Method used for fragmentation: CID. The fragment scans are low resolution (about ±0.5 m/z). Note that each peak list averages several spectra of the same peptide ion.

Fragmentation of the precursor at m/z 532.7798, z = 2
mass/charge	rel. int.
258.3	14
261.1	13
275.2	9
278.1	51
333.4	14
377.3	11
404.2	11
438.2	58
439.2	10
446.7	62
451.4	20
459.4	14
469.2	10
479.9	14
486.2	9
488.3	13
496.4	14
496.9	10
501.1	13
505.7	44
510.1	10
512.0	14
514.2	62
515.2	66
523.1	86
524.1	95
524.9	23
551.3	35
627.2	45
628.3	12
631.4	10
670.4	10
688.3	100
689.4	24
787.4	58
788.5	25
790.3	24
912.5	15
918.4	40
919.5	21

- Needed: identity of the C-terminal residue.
  K = lysine.

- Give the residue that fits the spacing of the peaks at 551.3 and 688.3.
  The separation is 137.0, consistent with histidine (H) at residue mass 137.1.

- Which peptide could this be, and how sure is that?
  YNVHIYQK, probability 0.99

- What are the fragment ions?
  {"b2-NH3": 261.1, "y2": 275.2, "b2": 278.1, "y3": 438.2, "y3 isotope": 439.2, "y7^2": 451.4, "a4": 486.2, "b4": 514.2, "parent-H2O^2": 524.1, "y4": 551.3, "b5": 627.2, "b5 isotope": 628.3, "y5": 688.3, "y5 isotope": 689.4, "y6": 787.4, "y6 isotope": 788.5, "b6": 790.3, "b7": 918.4, "b7 isotope": 919.5}